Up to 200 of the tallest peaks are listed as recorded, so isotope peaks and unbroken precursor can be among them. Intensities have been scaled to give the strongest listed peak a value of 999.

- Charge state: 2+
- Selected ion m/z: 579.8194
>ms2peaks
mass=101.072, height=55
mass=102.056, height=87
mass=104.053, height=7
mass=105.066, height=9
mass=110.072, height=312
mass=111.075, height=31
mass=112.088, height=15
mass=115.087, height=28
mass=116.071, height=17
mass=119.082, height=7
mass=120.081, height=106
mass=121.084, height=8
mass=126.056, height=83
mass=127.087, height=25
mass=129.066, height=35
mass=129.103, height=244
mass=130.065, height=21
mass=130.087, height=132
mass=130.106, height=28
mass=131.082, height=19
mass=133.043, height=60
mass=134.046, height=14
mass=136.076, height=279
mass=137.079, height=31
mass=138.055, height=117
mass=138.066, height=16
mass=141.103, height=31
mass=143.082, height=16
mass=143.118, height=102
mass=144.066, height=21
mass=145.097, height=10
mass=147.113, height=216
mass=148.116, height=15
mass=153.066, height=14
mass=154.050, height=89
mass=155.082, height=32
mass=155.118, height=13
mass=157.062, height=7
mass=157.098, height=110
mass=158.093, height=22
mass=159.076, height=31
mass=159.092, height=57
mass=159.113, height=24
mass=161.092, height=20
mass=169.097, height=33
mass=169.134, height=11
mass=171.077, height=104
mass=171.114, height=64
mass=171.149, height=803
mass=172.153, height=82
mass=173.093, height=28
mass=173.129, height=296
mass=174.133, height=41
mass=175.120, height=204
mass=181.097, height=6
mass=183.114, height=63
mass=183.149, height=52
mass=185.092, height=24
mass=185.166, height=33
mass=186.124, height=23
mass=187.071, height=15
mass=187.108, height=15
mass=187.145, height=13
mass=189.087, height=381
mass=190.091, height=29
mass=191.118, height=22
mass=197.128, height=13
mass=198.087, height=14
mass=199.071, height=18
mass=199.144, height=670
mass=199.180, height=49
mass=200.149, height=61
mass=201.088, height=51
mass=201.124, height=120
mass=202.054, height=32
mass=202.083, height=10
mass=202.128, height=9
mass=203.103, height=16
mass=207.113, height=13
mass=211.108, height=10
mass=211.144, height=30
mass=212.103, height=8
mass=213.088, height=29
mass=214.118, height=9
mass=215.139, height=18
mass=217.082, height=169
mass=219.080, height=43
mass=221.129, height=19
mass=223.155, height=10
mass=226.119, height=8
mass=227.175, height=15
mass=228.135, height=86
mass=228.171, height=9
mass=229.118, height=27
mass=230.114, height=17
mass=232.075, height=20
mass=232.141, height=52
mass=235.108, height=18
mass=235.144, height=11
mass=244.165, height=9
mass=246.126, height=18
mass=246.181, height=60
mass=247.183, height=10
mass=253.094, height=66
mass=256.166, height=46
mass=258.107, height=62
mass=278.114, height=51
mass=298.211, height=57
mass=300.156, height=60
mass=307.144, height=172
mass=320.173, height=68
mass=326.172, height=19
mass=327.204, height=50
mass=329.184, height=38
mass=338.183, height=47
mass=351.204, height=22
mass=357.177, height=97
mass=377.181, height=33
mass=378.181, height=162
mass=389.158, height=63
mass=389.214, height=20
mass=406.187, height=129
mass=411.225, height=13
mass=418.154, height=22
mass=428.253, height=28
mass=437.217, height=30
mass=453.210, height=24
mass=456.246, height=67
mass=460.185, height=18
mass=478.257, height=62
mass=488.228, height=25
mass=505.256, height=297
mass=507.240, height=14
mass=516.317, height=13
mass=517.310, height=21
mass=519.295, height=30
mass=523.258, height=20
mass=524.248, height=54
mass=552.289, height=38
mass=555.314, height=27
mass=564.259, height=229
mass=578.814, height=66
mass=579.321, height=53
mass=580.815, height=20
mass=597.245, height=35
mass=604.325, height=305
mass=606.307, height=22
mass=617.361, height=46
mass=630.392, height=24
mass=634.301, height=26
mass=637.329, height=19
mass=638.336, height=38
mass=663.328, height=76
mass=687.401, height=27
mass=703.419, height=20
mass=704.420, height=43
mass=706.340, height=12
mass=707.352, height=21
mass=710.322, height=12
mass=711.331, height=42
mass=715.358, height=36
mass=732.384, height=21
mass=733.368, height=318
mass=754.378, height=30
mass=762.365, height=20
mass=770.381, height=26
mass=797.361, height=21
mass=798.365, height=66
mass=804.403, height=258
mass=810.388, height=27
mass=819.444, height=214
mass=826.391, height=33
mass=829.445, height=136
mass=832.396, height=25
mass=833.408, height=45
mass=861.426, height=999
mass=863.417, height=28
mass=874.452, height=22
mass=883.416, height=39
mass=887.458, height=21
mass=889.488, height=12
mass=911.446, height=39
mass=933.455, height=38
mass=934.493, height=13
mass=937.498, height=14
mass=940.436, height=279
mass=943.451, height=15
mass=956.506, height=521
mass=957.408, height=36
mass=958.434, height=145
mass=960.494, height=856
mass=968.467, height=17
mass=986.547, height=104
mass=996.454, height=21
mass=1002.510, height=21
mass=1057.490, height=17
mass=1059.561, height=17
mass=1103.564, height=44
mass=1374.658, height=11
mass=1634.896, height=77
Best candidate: VVVGAEVVC[Propionamide]GR
Confidence in the match: 90%
Formula: C49H87N15O15S
Intensity explained: 40%
Bond coverage: 10 of 10
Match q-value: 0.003
Protein: Voltage-dependent anion-selective channel (25N14.5, Q586M2)
Position in protein: 197-207
Precursor neutral mass: 1157.624 Da
Stretches of unproven order: none
Fragment annotation: 175.12 (y1 +R), 232.14 (y2 +G), 406.19 (y3 +C[Propionamide]), 505.26 (y4 +V), 604.33 (y5 +V), 733.37 (y6 +E), 804.40 (y7 +A), 861.43 (y8 +G), 960.49 (y9 +V), 1059.56 (y10 +V), 199.14 (b2 +VV), 298.21 (b3 +V), 555.31 (b6 +GAE), 158.09 (y1-17), 389.16 (y3-17), 488.23 (y4-17), 715.36 (y6-18), 171.15 (a2), 228.14 (internal VGA), 256.17 (internal VVG), 258.11 (internal GAE), 300.16 (internal AEV), 327.20 (internal VVGA), 357.18 (internal VGAE), 102.06 (E immonium), 112.09 (R-17 immonium), 172.15 (a2 isotope), 200.15 (b2 isotope)

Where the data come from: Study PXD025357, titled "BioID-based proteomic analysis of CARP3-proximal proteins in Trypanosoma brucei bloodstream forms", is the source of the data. Organism of origin: Trypanosoma brucei. Experimental condition: material: cells; time: bloodstream form. Digestion enzyme: trypsin. Mass spectrometer: Q Exactive. The software merged each recognised isotope cluster into one peak at charge 1.